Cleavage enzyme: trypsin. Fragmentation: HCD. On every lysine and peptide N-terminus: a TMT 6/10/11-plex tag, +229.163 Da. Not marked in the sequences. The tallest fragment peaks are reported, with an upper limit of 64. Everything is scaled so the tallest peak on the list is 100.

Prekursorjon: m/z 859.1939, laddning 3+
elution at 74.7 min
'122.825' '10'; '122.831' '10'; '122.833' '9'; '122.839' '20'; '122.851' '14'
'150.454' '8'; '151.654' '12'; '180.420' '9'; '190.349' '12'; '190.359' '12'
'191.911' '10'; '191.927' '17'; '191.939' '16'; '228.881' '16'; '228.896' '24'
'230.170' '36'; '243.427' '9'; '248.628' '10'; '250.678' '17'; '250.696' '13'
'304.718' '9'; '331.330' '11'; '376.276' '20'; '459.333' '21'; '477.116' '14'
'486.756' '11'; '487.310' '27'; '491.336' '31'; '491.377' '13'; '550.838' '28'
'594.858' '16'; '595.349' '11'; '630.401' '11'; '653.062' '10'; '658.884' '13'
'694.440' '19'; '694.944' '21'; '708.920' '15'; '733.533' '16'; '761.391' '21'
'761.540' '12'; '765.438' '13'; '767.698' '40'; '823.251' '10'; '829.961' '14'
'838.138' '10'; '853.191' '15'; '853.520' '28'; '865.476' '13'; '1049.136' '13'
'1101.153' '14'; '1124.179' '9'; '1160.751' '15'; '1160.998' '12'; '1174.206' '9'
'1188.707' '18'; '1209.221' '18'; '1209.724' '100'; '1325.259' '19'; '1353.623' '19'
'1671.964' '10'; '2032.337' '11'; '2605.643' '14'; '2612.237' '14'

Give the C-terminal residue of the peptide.
K = lysine.

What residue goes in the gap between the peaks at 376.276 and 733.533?
Taking the difference yields 357.257, in agreement with lysine (K) with a TMT 6/10/11-plex tag, residue mass 357.258.

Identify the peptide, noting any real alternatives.
TKNVTADQVNEAIKK
Confidence in the match: 0.99

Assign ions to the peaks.
230.170: intact tag; 853.520: parent-NH3^3; 459.333: y4^2; 694.944: y8^2+i; 376.276: y1; 694.440: y8^2; 1188.707: b7; 733.533: y2; 594.858: b7^2; 853.191: parent-H2O^3; 1160.751: y6; 829.961: b11^2; 765.438: b10^2; 865.476: b12^2; 658.884: b8^2; 630.401: y7^2